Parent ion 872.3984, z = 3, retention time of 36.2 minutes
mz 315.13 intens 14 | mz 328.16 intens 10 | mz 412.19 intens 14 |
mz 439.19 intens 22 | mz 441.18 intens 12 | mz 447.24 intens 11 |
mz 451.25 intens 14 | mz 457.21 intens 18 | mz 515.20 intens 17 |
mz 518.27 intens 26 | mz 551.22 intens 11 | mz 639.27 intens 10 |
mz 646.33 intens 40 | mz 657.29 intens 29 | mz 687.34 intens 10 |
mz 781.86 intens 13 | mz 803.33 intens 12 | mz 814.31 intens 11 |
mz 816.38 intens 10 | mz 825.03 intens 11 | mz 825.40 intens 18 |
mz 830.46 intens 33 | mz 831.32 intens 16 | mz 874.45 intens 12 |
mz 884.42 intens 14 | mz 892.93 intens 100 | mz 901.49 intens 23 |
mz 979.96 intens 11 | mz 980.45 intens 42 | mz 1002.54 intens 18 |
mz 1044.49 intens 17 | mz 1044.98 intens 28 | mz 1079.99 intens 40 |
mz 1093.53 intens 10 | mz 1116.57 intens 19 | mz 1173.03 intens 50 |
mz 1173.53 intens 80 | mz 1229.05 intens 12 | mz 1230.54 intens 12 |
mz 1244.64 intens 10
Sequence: AAQGEAEC(pam)PGGEAEQGGTAAIQAHYK 99%
Molecular formula: C108H167N33O41S
Precursor mass error: +0.6 ppm
Source protein: Transcription factor SOX-10 (SOX10, P56693)
Organism: Homo sapiens
Neutral mass: 2614.173 Da
Order not fixed by the main ion series: A1-Q3, P9-A13, A20-I21, H24-K26
Fragment assignments:
ion	m/z
y3	447.24
y4	518.27
y5	646.33
y7	830.46
y8	901.49
y8²⁺	451.25
y9	1002.54
y11	1116.57
y12	1244.64
y13²⁺	687.34
y18²⁺	892.93
y19²⁺	979.96
y20²⁺	1044.49
y21²⁺	1079.99
y23²⁺	1173.03
b4	328.16
b5	457.21
b7	657.29
b8	831.32
y18-NH3²⁺	884.42
b5-H2O	439.19
b7-H2O	639.27
b8-NH3	814.31
a8	803.33
int. QGE	315.13
int. PGGEA	412.19
y20²⁺ isotope	1044.98
y23²⁺ isotope	1173.53

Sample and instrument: The sample was sourced from Homo sapiens. Sample details: material: cerebral cortex; clinical group: Alzheimer disease; extract: sarkosyl-insoluble fraction. Cleaved with trypsin. Instrument of acquisition: timsTOF Pro.